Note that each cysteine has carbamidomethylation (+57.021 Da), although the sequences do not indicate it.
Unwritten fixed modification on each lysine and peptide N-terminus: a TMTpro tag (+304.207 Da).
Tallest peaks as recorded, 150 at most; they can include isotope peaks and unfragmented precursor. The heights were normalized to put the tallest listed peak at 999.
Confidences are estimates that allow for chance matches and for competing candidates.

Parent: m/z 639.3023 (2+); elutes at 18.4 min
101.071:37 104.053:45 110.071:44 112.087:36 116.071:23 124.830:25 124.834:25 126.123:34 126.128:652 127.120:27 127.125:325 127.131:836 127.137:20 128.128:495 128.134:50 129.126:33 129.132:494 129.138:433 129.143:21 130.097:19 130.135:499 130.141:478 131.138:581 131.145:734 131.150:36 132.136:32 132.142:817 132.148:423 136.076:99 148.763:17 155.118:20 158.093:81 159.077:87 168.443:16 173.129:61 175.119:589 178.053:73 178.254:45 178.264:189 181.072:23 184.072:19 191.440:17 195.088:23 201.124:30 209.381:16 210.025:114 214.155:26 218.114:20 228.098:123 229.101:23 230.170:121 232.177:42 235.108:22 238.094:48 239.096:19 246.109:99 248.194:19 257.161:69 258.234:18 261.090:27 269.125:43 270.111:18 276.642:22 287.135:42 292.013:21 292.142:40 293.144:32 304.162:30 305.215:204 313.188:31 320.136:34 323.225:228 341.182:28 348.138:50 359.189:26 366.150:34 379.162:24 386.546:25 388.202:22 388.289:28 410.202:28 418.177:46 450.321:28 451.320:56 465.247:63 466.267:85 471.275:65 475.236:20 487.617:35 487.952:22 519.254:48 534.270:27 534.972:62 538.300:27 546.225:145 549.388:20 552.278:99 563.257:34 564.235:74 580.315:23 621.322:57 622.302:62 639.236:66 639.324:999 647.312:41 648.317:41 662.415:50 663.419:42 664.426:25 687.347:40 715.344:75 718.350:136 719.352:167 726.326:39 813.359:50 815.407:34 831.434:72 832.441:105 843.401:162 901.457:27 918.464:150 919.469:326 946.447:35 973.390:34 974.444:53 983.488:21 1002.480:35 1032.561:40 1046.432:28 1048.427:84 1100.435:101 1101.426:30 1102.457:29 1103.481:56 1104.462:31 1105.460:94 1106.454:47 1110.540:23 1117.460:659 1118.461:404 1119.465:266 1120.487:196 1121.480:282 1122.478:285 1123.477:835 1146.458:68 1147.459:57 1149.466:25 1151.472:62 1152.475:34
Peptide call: CSYQMER (98%)
Mods: only the fixed ones; Formula: C46[13C]7H85N13[15N]2O17S2; Calculated mass: 1276.5865 Da; Bonds covered: 6 of 6; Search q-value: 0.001; Organism: Mus musculus; Observed mass: 1276.590 Da; Termini: one end was not made by the enzyme; Order not fixed by the main ion series: none
What each peak is: imm. Q (101.071), imm. M (104.053), imm. R-NH3 (112.087), tag reporter (126.123), tag reporter (126.128), tag reporter (127.120), tag reporter (127.125), tag reporter (127.131), tag reporter (127.137), tag reporter (128.128), tag reporter (128.134), tag reporter (129.126), tag reporter (129.132), tag reporter (129.138), tag reporter (129.143), tag reporter (130.135), tag reporter (130.141), tag reporter (131.138), tag reporter (131.145), tag reporter (131.150), tag reporter (132.136), tag reporter (132.142), tag reporter (132.148), imm. Y (136.076), y1-NH3 (158.093), y1 (175.119), y2-NH3 (287.135), y2 (304.162), tag ion (305.215), int. SYQ (379.162), y3-NH3 (418.177), b1 (465.247), b2-H2O (534.270), b2 (552.278), y4 (563.257), a3 (687.347), b3 (715.344), y5 (726.326), y6 (813.359), a4 (815.407), b4 (843.401), a5 (946.447), b5 (974.444), b6 (1103.481)

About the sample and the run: Organism: Mus musculus. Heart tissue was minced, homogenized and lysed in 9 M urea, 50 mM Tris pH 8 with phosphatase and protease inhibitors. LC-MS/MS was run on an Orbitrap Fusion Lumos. Sample details: material: heart. The digesting enzyme was trypsin. Mass spectrometer Orbitrap Fusion Lumos, fragmentation HCD.